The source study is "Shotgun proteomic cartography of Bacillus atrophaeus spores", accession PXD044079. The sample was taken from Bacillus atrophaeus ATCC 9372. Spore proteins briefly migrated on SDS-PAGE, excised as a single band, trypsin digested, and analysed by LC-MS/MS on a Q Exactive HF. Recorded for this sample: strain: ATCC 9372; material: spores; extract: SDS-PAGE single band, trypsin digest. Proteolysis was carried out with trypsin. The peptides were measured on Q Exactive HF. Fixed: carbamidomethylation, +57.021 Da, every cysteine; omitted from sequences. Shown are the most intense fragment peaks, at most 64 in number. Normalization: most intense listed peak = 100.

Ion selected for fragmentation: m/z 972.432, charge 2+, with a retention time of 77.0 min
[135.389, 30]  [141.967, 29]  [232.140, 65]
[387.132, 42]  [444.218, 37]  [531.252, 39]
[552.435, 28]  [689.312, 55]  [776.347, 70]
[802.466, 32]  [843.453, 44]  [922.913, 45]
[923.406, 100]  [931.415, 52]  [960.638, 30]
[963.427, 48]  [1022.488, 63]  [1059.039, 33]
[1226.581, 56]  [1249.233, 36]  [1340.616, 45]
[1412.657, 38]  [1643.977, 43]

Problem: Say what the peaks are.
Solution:
232.14: y2 +GR
444.22: y4 +PD
531.25: y5 +S
689.31: y7 +GT
776.35: y8 +S
923.41: y9 +F
1022.49: y10 +V
1226.58: y12 +GF
1340.62: y13 +N
387.13: b3-NH3
963.43: precursor-H2O++

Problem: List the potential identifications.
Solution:
1. QQM[+15.9949]EANGFVFSGTSPDGR, firm

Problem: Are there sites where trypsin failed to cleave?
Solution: It has none.